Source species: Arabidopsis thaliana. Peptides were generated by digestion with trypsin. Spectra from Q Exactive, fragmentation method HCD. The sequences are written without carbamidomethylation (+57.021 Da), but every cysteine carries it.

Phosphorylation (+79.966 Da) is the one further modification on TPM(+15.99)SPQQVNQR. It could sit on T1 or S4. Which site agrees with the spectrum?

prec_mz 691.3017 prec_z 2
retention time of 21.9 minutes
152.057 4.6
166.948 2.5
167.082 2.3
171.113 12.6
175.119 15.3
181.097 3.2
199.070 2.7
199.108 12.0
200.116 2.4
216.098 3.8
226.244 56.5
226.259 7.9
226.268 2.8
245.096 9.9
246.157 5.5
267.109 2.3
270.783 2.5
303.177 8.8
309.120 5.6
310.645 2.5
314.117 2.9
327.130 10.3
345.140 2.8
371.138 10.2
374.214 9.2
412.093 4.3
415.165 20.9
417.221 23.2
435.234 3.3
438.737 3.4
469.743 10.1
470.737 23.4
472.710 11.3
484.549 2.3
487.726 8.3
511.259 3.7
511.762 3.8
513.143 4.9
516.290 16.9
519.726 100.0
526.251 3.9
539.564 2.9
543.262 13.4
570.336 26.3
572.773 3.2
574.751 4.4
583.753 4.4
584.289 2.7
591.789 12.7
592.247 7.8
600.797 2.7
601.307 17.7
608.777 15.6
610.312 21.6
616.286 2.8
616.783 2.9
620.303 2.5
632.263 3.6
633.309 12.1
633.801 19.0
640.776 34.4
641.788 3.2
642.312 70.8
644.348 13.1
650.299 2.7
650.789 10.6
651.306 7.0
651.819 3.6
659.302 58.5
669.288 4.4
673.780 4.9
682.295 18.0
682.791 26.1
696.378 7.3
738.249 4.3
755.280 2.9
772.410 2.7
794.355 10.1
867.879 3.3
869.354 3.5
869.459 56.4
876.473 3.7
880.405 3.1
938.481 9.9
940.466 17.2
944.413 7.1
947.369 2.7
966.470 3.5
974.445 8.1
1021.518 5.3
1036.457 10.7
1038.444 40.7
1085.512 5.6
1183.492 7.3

Site = S4; peptide = TPM(+15.99)S(+79.97)PQQVNQR. Checked against b2 at 199.108, y10²⁺ at 640.776 and y8 at 1036.457: S4 fits, no fit for T1.

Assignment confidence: secure, 99%
Fragment annotation: 175.12 [y1]; 303.18 [y2]; 417.22 [y3]; 516.29 [y4]; 644.35 [y5]; 772.41 [y6]; 869.46 [y7]; 435.23 [y7²⁺]; 1036.46 [y8]; 1183.49 [y9]; 592.25 [y9²⁺]; 640.78 [y10²⁺]; 199.11 [b2]; 513.14 [b4]; 738.25 [b6]; 938.48 [y8-H3PO4]; 469.74 [y8-H3PO4²⁺]; 1085.51 [y9-H3PO4]; 543.26 [y9-H3PO4²⁺]; 591.79 [y10-H3PO4²⁺]; 608.78 [y10-CH4SO²⁺]; 632.26 [y10-NH3²⁺]; 181.10 [b2-H2O]; 415.17 [b4-H3PO4]; 947.37 [b8-H2O]; 171.11 [a2]; 642.31 [precursor-H3PO4²⁺]; 659.30 [precursor-CH4SO²⁺]; 682.30 [precursor-H2O²⁺]; 682.79 [precursor-NH3²⁺]; 412.09 [int. PM(+15.99)S(+79.97)]